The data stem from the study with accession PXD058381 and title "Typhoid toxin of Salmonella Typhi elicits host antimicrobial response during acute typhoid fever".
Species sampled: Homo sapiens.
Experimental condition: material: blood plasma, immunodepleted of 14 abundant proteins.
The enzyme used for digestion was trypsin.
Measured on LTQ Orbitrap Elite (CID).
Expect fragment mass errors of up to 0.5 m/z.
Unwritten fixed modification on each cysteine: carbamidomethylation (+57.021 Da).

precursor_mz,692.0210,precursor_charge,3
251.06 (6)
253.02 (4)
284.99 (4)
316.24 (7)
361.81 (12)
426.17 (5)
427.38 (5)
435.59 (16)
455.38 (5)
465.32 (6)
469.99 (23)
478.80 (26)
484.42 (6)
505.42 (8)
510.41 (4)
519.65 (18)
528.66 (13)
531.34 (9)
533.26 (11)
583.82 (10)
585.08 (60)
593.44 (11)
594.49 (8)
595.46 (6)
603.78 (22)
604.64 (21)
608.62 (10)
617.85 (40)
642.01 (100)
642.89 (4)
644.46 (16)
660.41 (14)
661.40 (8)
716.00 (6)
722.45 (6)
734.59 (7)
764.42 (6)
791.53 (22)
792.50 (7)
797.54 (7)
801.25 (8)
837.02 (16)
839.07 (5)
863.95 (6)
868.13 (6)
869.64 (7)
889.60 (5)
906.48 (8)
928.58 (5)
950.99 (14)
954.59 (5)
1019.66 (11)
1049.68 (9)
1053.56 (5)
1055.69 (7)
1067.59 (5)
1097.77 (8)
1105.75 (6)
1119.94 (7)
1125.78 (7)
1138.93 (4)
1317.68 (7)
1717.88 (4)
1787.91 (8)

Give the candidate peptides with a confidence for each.
LRAEDHFSVIDFNQNIR
P(correct): 0.99

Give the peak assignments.
644.46 [y5] | 791.53 [y6 +F] | 906.48 [y7 +D] | 1019.66 [y8 +I] | 510.41 [y8²⁺] | 603.78 [y10²⁺ +SV] | 722.45 [b6] | 361.81 [b6²⁺] | 869.64 [b7 +F] | 435.59 [b7²⁺] | 478.80 [b8²⁺ +S] | 1055.69 [b9 +V] | 528.66 [b9²⁺] | 585.08 [b10²⁺ +I] | 642.01 [b11²⁺ +D] | 716.00 [b12²⁺ +F] | 837.02 [b14²⁺ +NQ] | 889.60 [y7-NH3] | 1787.91 [y15-NH3] | 469.99 [b8-H2O²⁺] | 792.50 [y6+i]

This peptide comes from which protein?
Inter-alpha-trypsin inhibitor heavy chain H2 (ITIH2, P19823), residues 340 to 356.